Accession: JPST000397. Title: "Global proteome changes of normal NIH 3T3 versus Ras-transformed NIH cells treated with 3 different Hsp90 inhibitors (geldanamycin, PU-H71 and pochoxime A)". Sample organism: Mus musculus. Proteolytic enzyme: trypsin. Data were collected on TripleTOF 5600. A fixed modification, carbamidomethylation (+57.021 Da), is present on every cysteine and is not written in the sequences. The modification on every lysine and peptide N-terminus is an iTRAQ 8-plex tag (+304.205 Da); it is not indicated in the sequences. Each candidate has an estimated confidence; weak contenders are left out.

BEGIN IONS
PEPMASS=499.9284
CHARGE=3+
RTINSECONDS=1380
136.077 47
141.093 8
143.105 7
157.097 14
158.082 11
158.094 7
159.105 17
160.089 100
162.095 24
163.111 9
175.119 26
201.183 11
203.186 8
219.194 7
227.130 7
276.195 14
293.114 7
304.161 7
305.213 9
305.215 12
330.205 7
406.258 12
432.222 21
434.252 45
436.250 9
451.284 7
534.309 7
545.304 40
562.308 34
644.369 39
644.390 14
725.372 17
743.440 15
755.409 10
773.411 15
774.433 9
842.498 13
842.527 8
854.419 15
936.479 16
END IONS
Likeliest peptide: EQYEVLQER
Probability correct: 99%
Precursor mass error: -9.6 ppm
Intensity explained: 53%
Bond coverage: 8 of 8
Protein match: Microtubule-actin cross-linking factor 1, isoforms 1/2/3/4 (Macf1, Q9QXZ0)
Taxon: Mus musculus
Measured neutral mass: 1496.763 Da
Residues the ladder does not order: none
Peak identities: imm(Y) = 136.077, y1-NH3 = 158.094, y1 = 175.119, int(YE) = 293.114, y2 = 304.161, whole tag = 305.213, a1 = 406.258, y3 = 432.222, b1 = 434.252, a2 = 534.309, y4 = 545.304, b2 = 562.308, y5 = 644.369, b3 = 725.372, y6-H2O = 755.409, y6 = 773.411, b4 = 854.419, y7 = 936.479